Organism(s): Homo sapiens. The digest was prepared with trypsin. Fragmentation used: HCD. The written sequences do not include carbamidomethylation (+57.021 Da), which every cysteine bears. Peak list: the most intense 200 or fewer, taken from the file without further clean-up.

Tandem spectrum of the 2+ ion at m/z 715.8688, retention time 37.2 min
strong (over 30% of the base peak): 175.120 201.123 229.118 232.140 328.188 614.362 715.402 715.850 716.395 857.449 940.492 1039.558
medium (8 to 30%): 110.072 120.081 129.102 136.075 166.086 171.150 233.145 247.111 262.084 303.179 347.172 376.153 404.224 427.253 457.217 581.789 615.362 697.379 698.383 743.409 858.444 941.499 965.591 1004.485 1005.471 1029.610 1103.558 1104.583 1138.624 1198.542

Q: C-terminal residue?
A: Arginine, symbol R.

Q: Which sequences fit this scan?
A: VEVVM[Oxidation]NEPITQR
Confidence: 99%

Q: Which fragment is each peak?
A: 175.120 -> y1, 201.123 -> a2, 229.118 -> b2, 247.111 -> VM[Oxidation] internal, 262.084 -> M[Oxidation]N internal, 303.179 -> y2, 328.188 -> b3, 404.224 -> y3, 427.253 -> b4, 614.362 -> y5, 615.362 -> y5 isotope, 743.409 -> y6, 857.449 -> y7, 858.444 -> y7 isotope, 940.492 -> y8-64, 941.499 -> y8-64 isotope, 1004.485 -> y8, 1039.558 -> y9-64, 1103.558 -> y9, 1138.624 -> y10-64